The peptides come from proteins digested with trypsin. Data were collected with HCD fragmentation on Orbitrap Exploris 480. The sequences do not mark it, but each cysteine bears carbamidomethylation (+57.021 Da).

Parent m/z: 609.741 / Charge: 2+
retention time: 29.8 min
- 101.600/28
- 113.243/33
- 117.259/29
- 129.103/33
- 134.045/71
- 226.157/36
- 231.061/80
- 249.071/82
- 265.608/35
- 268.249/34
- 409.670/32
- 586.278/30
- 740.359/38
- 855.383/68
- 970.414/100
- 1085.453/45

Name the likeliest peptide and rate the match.
1. KPQQEEDDDD (high)

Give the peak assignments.
134.05: y1 | 226.16: b2 | 231.06: y2-H2O | 249.07: y2 | 740.36: b6 | 855.38: b7 | 970.41: b8 | 1085.45: b9

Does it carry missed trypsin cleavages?
Missed cleavages: none.

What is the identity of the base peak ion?
m/z 970.414 is b8: the first 8 residues (KPQQEEDD), charge 1+.